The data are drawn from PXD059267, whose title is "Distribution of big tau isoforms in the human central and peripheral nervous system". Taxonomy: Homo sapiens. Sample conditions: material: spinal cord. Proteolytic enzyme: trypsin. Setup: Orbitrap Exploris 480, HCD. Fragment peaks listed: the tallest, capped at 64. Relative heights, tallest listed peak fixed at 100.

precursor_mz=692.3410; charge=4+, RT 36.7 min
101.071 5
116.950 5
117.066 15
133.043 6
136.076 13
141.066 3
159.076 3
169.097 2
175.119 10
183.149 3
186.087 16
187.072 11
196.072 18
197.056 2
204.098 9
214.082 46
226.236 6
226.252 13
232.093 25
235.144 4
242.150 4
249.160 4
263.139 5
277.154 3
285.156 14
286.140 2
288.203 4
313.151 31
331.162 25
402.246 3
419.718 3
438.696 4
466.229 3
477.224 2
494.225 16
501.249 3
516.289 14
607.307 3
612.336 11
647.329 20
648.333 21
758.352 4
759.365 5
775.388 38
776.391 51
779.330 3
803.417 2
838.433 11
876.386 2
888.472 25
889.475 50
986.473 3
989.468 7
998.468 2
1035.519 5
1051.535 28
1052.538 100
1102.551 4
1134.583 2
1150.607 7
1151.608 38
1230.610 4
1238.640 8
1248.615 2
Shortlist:
  HPTPGSSDPLIQPSSPAVC[Carbamidomethyl]PEPPSSPK 0.90
Formula: C120H188N32O41S | Calculated mass: 2765.3330 Da | Cleavages seen: 8 of 26 | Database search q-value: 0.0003 | Protein match: Microtubule-associated protein tau (MAPT, P10636) | Measured neutral mass: 2765.335 Da
What each peak is: [(612.336, "y6"), (838.433, "y8"), (989.468, "b10"), (133.043, "imm. C(cam)"), (101.071, "imm. Q"), (1230.610, "b12"), (438.696, "b9^2+"), (1102.551, "b11"), (779.330, "b8"), (419.718, "y8^2+"), (998.468, "y9"), (876.386, "b9")]